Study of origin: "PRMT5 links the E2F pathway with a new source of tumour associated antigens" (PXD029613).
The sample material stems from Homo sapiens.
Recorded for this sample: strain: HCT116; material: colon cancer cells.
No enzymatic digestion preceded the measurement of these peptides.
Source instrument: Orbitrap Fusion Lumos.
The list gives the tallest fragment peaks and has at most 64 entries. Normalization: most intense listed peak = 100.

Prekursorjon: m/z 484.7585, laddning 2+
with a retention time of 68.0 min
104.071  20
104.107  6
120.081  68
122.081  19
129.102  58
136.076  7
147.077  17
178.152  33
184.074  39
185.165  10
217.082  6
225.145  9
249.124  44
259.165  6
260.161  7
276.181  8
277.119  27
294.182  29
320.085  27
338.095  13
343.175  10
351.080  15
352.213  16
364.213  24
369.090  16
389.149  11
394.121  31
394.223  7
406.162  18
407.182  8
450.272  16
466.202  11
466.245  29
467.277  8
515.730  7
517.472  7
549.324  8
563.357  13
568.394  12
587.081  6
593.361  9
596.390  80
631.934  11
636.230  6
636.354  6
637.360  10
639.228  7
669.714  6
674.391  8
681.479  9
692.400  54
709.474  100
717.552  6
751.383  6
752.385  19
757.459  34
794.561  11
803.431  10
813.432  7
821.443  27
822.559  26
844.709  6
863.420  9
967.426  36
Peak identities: 294.18: y2 +KF, 450.27: y4 +GV, 563.36: y5 +L, 692.40: y6 +E, 821.44: y7 +E, 277.12: b2 +FE, 406.16: b3 +E, 803.43: b7, 674.39: y6-18, 249.12: a2, 120.08: imm F
Peptide call: FEELGVKF (confidence 99%)
Modified residues: none
Calculated monoisotopic mass: 967.5015 Da
Mass error: +1.0 ppm
Bonds covered: 6 of 7
From protein: Lactoylglutathione lyase (GLO1, Q04760)
Order not shown by the fragments: G5-V6